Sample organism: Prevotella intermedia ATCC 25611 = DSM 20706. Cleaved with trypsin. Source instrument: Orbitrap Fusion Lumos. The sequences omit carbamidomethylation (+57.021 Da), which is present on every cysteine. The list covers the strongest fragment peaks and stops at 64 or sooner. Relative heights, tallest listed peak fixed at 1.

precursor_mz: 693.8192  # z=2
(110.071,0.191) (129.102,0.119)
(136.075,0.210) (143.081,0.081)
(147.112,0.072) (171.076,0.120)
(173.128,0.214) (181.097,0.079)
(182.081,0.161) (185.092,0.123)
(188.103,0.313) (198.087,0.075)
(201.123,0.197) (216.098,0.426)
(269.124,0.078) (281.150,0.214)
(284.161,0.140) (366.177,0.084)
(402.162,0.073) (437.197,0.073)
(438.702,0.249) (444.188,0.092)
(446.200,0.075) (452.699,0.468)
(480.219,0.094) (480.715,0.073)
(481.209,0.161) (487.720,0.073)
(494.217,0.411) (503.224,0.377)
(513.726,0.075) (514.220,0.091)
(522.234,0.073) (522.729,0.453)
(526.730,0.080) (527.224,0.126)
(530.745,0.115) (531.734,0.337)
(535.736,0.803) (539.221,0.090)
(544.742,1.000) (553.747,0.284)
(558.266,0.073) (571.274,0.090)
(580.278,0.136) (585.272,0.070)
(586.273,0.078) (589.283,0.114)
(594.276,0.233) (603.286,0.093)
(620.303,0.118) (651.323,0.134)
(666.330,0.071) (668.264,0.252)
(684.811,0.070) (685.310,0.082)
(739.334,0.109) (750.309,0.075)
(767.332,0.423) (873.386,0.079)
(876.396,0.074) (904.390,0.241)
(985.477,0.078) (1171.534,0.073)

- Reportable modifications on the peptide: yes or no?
  The answer is no.

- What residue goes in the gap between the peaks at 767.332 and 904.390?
  The distance between the peaks is 137.058, which fits the residue mass of histidine (H), 137.059.

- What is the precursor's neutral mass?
  1385.624 Da, found by subtracting 1.00728 from the m/z and multiplying the difference by 2.

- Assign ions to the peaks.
  - 182.081: y1
- 281.150: y2
- 620.303: y5
- 985.477: y8
- 1171.534: y10
- 586.273: y10^2
- 216.098: b2
- 402.162: b4
- 539.221: b5
- 668.264: b6
- 767.332: b7
- 904.390: b8
- 452.699: b8^2
- 503.224: b9^2
- 553.747: b10^2
- 603.286: b11^2
- 198.087: b2-H2O
- 269.124: b3-H2O
- 750.309: b7-NH3
- 444.188: b8-NH3^2
- 494.217: b9-H2O^2
- 544.742: b10-H2O^2
- 594.276: b11-H2O^2
- 188.103: a2
- 739.334: a7
- 876.396: a8
- 684.811: parent-H2O^2
- 685.310: parent-NH3^2
- 173.128: internal TV-CO
- 201.123: internal TV
- 366.177: internal HEV
- 110.071: imm H
- 136.075: imm Y

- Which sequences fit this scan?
  NTADHEVHTTVY
Probability: 99%

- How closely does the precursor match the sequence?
  Since the calculated m/z is 693.8179, the error works out to +1.9 ppm.